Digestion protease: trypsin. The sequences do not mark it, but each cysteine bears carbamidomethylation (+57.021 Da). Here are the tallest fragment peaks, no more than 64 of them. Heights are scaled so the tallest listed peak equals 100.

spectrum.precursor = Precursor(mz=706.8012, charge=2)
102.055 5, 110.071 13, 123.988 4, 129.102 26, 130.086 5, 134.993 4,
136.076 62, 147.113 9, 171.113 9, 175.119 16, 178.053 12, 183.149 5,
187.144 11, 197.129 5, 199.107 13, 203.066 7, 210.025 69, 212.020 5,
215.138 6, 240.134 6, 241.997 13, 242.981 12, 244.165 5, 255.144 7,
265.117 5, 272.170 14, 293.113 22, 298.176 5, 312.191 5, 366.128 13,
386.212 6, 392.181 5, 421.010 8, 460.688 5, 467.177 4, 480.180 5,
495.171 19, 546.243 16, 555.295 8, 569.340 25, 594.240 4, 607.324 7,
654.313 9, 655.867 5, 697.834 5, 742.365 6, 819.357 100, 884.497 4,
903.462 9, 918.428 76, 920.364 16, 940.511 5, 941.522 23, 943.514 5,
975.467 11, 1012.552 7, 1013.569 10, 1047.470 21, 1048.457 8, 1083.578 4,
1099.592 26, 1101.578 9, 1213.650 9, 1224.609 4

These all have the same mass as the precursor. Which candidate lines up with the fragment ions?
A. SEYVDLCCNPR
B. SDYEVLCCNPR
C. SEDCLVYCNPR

B

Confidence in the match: 99%
Peaks accounted for: y6 = 819.357; y7 = 918.428; immonium Y = 136.076; int. YE = 293.113; y8 = 1047.470; b4 = 495.171; y4 = 546.243; y1 = 175.119; y2 = 272.170; b3 = 366.128; y2-NH3 = 255.144; b2 = 203.066; y3 = 386.212; int. YE-CO = 265.117; int. YEV = 392.181; immonium E = 102.055; b5 = 594.240; a4 = 467.177